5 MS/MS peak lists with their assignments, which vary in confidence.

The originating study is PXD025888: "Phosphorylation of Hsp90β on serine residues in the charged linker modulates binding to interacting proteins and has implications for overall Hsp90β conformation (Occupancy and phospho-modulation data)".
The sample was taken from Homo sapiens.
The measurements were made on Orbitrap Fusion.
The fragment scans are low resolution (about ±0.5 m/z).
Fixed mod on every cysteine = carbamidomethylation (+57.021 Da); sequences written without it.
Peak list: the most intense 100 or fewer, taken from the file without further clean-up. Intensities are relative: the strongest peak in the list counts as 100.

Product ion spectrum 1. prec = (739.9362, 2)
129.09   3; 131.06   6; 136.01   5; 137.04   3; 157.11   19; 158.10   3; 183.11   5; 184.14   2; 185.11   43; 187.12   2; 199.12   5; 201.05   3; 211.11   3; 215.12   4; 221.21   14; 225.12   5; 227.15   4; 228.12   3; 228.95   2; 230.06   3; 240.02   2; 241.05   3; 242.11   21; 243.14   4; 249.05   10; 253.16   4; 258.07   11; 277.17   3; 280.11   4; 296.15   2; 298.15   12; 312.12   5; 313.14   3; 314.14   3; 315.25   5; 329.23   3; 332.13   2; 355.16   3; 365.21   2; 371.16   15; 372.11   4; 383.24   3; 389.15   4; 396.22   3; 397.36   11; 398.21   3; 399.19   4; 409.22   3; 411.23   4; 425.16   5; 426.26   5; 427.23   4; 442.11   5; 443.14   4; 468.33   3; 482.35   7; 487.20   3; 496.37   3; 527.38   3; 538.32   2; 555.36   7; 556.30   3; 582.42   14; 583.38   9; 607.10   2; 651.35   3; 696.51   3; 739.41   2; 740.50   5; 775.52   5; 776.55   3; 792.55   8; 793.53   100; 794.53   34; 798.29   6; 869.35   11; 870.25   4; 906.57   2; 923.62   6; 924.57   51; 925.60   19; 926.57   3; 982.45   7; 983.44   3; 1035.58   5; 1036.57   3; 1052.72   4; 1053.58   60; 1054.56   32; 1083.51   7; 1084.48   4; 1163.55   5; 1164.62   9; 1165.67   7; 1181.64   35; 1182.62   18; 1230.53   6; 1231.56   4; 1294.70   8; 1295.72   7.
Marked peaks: 157.11 (a2+); 185.11 (y1+ or b2+); 298.15 (y2+ or b3+); 397.36 (y7++); 409.22 (b4-NH3+); 411.23 (y3+); 426.26 (b4+); 482.35 (y4+); 538.32 (b5-NH3+); 555.36 (b5+); 556.30 (b5+ iso1); 582.42 (y10-H2O++); 583.38 (y5+); 696.51 (y6+); 775.52 (y7-H2O+); 793.53 (y7+); 794.53 (y7+ iso1); 906.57 (y8-H2O+); 924.57 (y8+); 925.60 (y8+ iso1); 1035.58 (y9-H2O+); 1053.58 (y9+); 1054.56 (y9+ iso1); 1164.62 (b11-NH3+ or y10-NH3+); 1181.64 (y10+); 1182.62 (y10+ iso1)
Potential peptides:
* ALLQEMPLTALLR(+10), probability 0.99
Chemical formula: C60[13C]6H117N13[15N]4O18S
Observed mass: 1477.858 Da
Order taken from the database: A1-L3, L11-R13

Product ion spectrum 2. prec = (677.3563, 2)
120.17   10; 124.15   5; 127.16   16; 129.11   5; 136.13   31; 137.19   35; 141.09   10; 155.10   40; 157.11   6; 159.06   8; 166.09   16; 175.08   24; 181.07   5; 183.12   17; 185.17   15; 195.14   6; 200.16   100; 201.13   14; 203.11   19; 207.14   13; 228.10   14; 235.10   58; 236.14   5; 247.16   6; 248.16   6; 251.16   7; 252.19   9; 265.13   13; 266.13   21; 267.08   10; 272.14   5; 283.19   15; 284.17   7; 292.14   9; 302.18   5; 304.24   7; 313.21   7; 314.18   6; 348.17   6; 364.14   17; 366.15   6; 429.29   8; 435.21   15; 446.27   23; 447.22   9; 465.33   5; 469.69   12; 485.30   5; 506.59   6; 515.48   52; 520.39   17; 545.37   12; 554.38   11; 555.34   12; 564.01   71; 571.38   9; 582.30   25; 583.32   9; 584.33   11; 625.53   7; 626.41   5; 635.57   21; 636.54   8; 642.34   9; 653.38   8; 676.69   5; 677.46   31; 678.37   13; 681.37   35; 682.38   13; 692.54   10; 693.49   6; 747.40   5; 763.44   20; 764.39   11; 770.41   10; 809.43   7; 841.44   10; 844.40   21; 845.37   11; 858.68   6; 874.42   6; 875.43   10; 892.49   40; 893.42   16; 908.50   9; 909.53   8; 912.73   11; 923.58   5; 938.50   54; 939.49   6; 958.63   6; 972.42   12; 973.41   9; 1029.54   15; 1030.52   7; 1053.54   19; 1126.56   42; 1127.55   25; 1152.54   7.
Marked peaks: 120.17 (immonium F); 136.13 (immonium Y); 137.19 (y1-H2O+); 155.10 (y1+); 200.16 (a2+); 228.10 (b2+); 265.13 (y2-H2O+); 266.13 (y2-NH3+); 283.19 (y2+); 429.29 (y3-NH3+); 446.27 (y3+); 447.22 (y3+ iso1); 515.48 (y8++); 545.37 (y4+); 564.01 (y9++); 692.54 (y5+); 763.44 (y6+); 764.39 (y6+ iso1); 809.43 (b7+); 874.42 (y7-H2O+); 875.43 (y7-NH3+); 892.49 (y7+); 893.42 (y7+ iso1); 908.50 (b8+); 1029.54 (y8+); 1030.52 (y8+ iso1); 1053.54 (b9-H2O+); 1126.56 (y9+); 1127.55 (y9+ iso1)
Potential peptides:
* NIPHEAFVYQK(+8), probability 0.99
Chemical formula: C57[13C]6H92N14[15N]2O17
Observed mass: 1352.698 Da
Order taken from the database: N1-I2

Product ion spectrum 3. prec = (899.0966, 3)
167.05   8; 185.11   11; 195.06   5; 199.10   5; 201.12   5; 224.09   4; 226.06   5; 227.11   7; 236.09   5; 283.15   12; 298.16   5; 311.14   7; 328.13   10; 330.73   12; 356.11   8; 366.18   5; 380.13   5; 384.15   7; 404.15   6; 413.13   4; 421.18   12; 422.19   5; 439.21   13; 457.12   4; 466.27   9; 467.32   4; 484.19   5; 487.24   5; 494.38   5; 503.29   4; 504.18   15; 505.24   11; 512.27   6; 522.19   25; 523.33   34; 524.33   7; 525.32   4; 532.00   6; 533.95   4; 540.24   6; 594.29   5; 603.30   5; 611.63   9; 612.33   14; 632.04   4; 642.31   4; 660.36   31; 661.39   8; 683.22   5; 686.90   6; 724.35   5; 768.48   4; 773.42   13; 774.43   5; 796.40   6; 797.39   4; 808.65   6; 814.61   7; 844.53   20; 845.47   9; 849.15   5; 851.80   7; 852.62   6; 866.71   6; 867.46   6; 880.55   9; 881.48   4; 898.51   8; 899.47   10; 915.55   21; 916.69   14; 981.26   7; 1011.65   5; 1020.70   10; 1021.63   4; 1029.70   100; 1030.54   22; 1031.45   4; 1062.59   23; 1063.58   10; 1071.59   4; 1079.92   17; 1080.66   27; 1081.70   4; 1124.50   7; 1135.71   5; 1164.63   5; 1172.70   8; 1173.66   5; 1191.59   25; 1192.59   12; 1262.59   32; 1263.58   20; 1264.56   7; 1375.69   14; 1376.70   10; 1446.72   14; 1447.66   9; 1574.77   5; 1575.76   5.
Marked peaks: 167.05 (y1-H2O+); 185.11 (y1+); 227.11 (a2+); 298.16 (y2+); 311.14 (b4-H3PO4+); 330.73 (y6++); 439.21 (b5-H3PO4+); 466.27 (y4+); 523.33 (y5+); 524.33 (y5+ iso1); 540.24 (b6-H3PO4+); 611.63 (y18+++ or b13-H3PO4++); 642.31 (y6-H2O+); 660.36 (y6+); 661.39 (y6+ iso1); 768.48 (b16-H3PO4++); 773.42 (y7+); 774.43 (y7+ iso1); 844.53 (y8+); 845.47 (y8+ iso1); 915.55 (y9+); 1020.70 (y20-H2O++); 1029.70 (y20++); 1062.59 (y10+); 1063.58 (y10+ iso1); 1079.92 (y21++); 1172.70 (y23++); 1191.59 (y11+); 1192.59 (y11+ iso1); 1262.59 (y12+); 1263.58 (y12+ iso1); 1375.69 (y13+); 1376.70 (y13+ iso1); 1446.72 (y14+); 1447.66 (y14+ iso1); 1574.77 (y15+); 1575.76 (y15+ iso1)
Potential peptides:
* SS(ph)PGQTPEEGAQALAEFAALHGPALR(+10), probability 0.80
* S(ph)SPGQTPEEGAQALAEFAALHGPALR(+10), probability 0.15
Observed mass: 2694.268 Da

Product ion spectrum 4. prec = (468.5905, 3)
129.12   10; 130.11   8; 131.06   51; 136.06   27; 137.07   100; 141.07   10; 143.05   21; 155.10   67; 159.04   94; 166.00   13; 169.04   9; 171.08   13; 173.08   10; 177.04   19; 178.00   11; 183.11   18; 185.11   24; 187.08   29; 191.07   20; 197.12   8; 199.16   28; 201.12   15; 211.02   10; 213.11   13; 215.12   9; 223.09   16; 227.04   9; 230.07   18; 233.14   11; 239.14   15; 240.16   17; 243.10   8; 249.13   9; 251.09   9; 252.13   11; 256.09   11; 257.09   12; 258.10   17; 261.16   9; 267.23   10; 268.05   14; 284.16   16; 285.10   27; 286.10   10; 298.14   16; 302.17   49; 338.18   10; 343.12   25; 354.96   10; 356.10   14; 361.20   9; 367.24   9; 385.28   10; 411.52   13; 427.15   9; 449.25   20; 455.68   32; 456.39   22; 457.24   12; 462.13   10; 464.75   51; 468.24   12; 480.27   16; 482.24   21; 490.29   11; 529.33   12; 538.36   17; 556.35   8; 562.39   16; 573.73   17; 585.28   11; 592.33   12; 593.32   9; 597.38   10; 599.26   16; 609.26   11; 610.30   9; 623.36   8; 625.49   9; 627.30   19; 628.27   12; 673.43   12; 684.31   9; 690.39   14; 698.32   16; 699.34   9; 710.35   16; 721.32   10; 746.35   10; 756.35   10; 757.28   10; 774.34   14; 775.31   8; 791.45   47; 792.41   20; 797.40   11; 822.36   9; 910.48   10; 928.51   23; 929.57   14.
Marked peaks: 131.06 (a2+); 137.07 (y1-H2O+); 141.07 (b2-H2O+); 155.10 (y1+); 159.04 (b2+); 240.16 (b3-H2O+); 258.10 (b3+); 284.16 (y2-H2O+); 285.10 (y2-NH3+); 302.17 (y2+); 449.25 (y3+); 464.75 (y7++); 538.36 (y8++); 562.39 (y4+); 623.36 (y10++); 625.49 (b11++); 690.39 (y5+); 791.45 (y6+); 792.41 (y6+ iso1); 928.51 (y7+); 929.57 (y7+ iso1)
Potential peptides:
* ASVAFHTQLFFK(+8), probability 0.99
Chemical formula: C62[13C]6H98N14[15N]2O16
Observed mass: 1402.750 Da
Order taken from the database: A1-S2

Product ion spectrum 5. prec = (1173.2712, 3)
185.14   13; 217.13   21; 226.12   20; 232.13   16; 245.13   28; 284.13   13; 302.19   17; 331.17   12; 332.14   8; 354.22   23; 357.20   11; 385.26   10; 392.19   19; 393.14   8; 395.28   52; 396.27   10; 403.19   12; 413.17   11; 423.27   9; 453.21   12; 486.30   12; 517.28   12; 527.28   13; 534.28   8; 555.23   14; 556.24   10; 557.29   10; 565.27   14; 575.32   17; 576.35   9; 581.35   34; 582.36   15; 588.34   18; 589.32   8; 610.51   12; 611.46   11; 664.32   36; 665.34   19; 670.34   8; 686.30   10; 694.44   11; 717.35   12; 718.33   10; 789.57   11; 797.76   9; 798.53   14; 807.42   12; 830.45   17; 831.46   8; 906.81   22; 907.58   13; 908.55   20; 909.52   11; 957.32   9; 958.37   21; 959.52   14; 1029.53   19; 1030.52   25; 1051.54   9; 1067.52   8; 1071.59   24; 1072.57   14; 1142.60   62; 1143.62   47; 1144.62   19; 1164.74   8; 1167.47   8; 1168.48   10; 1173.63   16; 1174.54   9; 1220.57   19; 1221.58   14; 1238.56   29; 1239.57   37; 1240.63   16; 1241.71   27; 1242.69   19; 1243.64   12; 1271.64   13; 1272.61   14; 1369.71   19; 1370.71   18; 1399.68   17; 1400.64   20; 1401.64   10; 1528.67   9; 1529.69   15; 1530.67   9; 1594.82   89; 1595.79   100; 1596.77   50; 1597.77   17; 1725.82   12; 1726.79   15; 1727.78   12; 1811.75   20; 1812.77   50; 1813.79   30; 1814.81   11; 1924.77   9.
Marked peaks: 185.14 (y1+); 395.28 (y3+); 396.27 (y3+ iso1); 565.27 (b5+); 581.35 (y4+); 582.36 (y4+ iso1); 664.32 (b6+); 665.34 (b6+ iso1); 694.44 (y5+); 807.42 (y6+); 830.45 (b8-H2O+); 831.46 (b8-H2O+ iso1); 908.55 (y7+); 909.52 (y7+ iso1); 1071.59 (y8+); 1072.57 (y8+ iso1); 1142.60 (y9+); 1143.62 (y9+ iso1); 1220.57 (b12-H2O+); 1238.56 (b12+); 1241.71 (y10+); 1242.69 (y10+ iso1); 1369.71 (y11+); 1370.71 (y11+ iso1); 1594.82 (y13+); 1595.79 (y13+ iso1); 1725.82 (y14+); 1726.79 (y14+ iso1)
Potential peptides:
* IQHADVPSFATAPFFYMPQQVAYTLLWPLR(+10), probability 0.99
Chemical formula: C163[13C]6H243N35[15N]4O41S
Observed mass: 3516.792 Da
Order taken from the database: I1-D5, P7-A12, P13-Y16, P18-Q19, P28-L29